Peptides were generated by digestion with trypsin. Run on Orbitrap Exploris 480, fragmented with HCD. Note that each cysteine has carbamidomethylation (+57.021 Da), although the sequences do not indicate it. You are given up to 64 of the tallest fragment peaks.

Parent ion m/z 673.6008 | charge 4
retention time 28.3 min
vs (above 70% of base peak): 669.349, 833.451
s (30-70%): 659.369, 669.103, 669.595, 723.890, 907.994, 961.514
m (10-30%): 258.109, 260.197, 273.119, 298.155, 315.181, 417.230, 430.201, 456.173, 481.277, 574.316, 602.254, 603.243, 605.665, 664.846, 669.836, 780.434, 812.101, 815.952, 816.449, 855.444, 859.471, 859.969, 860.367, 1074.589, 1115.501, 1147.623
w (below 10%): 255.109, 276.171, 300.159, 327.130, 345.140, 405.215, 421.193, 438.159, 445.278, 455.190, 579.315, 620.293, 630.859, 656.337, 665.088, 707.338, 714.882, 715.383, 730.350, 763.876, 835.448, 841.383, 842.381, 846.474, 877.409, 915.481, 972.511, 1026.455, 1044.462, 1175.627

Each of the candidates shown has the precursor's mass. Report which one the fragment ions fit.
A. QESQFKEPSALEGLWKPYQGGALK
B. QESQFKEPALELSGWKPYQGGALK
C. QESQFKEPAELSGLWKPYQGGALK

Answer A: QESQFKEPSALEGLWKPYQGGALK.

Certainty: 0.99
Identified fragments: {"y2+": 260.197, "y5+": 445.278, "y8+": 833.451, "y8++": 417.230, "y9++": 481.277, "y10+": 1147.623, "y10++": 574.316, "y11++": 630.859, "y12++": 659.369, "y13++": 723.890, "y14++": 780.434, "y15++": 815.952, "y16++": 859.471, "y17++": 907.994, "y17+++": 605.665, "y18++": 972.511, "y22+++": 812.101, "b2+": 258.109, "b3+": 345.140, "b7+": 877.409, "y13-H2O++": 714.882, "y13-NH3++": 715.383, "b3-H2O+": 327.130, "b4-H2O+": 455.190, "b4-NH3+": 456.173, "b5-H2O+": 602.254, "b5-NH3+": 603.243, "b6-H2O+": 730.350, "b7-H2O++": 430.201, "b9-NH3+": 1044.462, "b10-NH3+": 1115.501, "b13-H2O++": 707.338, "b14-H2O++": 763.876, "parent-H2O++++": 669.103, "parent-NH3++++": 669.349, "internal FK": 276.171, "internal WK": 315.181, "internal FKE": 405.215, "parent-NH3++++ isotope": 669.595, "y15++ isotope": 816.449, "y16++ isotope": 859.969}